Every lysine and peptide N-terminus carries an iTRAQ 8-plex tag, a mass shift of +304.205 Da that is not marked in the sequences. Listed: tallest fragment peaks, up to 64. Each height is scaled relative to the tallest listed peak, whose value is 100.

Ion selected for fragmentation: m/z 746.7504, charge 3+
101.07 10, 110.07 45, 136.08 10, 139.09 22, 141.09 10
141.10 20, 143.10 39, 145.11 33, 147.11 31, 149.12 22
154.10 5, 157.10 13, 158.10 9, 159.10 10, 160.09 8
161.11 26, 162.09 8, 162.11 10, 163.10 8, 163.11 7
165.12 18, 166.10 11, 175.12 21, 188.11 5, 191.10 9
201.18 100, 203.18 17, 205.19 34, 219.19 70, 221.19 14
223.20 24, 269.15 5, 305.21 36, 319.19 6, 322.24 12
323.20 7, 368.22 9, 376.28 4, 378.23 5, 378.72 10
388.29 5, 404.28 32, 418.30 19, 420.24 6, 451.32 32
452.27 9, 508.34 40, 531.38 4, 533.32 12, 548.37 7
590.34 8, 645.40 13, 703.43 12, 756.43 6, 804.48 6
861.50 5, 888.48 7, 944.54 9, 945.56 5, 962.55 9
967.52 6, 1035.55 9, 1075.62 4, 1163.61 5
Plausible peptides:
  VEGLTGTIQFDQHGK [high]
PTMs: only the fixed ones | Chemical formula: C85[13C]14H160N26[15N]2O30 | Bonds covered: 13 of 14 | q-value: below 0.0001 | From protein: Glutamate receptor (GRIA2, A0A3Q1GMN8) | Taxon: Acanthochromis polyacanthus | Observed mass: 2237.229 Da
Matched peaks:
101.07,Q immonium
110.07,H immonium
305.21,whole tag
323.20,y3^2
376.28,a1
378.72,y4-17^2
404.28,b1
451.32,y1
508.34,y2
533.32,b2
590.34,b3
645.40,y3
703.43,b4
756.43,y4-17
804.48,b5
861.50,b6
888.48,y5
944.54,b7-18
962.55,b7
1035.55,y6
1075.62,b8
1163.61,y7

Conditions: Material from Acanthochromis polyacanthus was analysed. Sample conditions: material: whole brain; time: juvenile, 5 weeks old; extract: protein, tryptic peptides, SCX fractionated; mixed channels: control and elevated CO2 (short-term, long-term, inter-generational) for sensitive and tolerant parental phenotypes. Digestion of the proteins employed trypsin. Instrument of acquisition: Q Exactive HF.